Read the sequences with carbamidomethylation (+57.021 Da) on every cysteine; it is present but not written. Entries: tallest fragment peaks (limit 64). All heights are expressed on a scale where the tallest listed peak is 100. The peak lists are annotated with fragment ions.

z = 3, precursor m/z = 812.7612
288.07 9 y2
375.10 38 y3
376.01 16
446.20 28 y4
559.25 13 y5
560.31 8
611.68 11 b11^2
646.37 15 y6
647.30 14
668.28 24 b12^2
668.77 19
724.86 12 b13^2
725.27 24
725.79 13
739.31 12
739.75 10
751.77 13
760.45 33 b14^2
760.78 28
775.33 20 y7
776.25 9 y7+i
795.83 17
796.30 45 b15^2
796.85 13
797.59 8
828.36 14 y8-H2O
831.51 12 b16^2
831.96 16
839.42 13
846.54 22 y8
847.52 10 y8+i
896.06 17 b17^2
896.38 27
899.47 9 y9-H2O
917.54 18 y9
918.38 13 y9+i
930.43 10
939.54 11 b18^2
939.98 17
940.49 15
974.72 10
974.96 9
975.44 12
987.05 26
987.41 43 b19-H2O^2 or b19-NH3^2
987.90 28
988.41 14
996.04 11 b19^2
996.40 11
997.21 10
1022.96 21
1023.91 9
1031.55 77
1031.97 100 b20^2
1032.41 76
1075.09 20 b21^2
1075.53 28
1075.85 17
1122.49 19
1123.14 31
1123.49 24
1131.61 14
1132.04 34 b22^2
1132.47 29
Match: HNIETQEALADLIAAAESIASIR (firm)
Precursor error: -1.6 ppm
Intensity explained: 44%
Bonds covered: 12 of 22
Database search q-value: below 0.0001
Order not shown by the fragments: H1-D11

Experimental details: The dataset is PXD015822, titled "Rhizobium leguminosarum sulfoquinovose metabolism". The biological material was derived from Rhizobium cf. leguminosarum. Whole-cell lysates in SDS buffer, acetone precipitation, urea/thiourea resuspension, TCEP reduction, chloroacetamide alkylation, overnight trypsin digestion, C18 StageTip cleanup; label-free DDA on LTQ Orbitrap Elite. Sample conditions: material: whole cell lysate; treatment: sulfoquinovose. Protein digestion was performed with trypsin. Instrument: LTQ Orbitrap Elite; fragmentation: CID. The fragment scans are low resolution (about ±0.5 m/z).